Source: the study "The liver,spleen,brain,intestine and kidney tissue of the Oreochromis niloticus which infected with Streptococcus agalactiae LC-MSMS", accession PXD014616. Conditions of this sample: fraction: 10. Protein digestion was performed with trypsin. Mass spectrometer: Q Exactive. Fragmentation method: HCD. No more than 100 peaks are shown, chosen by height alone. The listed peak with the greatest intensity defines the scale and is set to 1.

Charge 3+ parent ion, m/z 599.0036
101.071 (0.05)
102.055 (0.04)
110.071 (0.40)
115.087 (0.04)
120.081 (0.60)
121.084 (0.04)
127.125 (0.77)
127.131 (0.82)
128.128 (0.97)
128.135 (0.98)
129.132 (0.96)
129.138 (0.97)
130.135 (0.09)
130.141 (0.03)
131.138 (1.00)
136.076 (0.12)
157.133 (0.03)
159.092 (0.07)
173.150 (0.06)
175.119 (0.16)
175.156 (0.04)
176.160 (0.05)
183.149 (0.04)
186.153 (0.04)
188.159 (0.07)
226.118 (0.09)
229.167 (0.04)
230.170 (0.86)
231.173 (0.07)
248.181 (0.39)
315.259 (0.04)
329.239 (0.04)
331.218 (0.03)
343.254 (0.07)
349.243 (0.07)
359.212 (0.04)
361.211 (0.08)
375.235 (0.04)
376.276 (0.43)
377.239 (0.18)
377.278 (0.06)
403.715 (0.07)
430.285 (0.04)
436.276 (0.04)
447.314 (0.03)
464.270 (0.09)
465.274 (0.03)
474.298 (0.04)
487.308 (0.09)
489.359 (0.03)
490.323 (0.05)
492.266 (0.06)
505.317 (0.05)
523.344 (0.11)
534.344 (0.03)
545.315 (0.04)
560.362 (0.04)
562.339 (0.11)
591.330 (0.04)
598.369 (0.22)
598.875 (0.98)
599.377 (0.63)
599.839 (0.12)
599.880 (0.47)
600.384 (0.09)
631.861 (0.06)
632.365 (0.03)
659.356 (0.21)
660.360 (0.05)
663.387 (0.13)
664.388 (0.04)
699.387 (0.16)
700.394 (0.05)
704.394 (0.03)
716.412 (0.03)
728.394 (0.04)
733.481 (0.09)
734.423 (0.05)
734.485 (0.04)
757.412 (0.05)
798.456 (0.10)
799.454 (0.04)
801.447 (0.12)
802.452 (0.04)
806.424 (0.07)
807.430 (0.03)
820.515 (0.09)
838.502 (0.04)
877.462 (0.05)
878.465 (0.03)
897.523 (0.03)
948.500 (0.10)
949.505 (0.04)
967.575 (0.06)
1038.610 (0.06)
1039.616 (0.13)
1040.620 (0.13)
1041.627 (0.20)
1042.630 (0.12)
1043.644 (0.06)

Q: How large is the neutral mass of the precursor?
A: From (m/z − 1.00728) × 3 we get 1793.989 Da.

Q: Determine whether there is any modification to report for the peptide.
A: Yes - a TMT 6/10/11-plex tag on the N-terminus and a TMT 6/10/11-plex tag on K13.

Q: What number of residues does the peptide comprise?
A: 13 residues in total.

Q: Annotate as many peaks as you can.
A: {"376.276": "y1+", "505.317": "y2+", "562.339": "y3+", "663.387": "y4+", "734.423": "y5+", "331.218": "b1+", "430.285": "b2+", "545.315": "b3+", "659.356": "b4+", "806.424": "b5+", "877.462": "b6+", "948.500": "b7+", "487.308": "y2-H2O+", "716.412": "y5-H2O+", "102.055": "immonium E", "120.081": "immonium F", "230.170": "tag ion", "127.125": "reporter ion", "127.131": "reporter ion", "128.128": "reporter ion", "128.135": "reporter ion", "129.132": "reporter ion", "129.138": "reporter ion", "130.135": "reporter ion", "130.141": "reporter ion", "131.138": "reporter ion", "121.084": "immonium F isotope", "231.173": "tag ion isotope", "377.278": "y1+ isotope", "660.360": "b4+ isotope", "664.388": "y4+ isotope", "807.430": "b5+ isotope", "878.465": "b6+ isotope", "949.505": "b7+ isotope"}

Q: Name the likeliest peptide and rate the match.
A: [TMT6plex]-TVDNFAALATGEK[TMT6plex] - confident

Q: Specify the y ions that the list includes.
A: y1, y2, y3, y4 and y5.

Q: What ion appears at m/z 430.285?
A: m/z 430.285 corresponds to b2+, i.e. the first 2 residues (TV), charge 1+.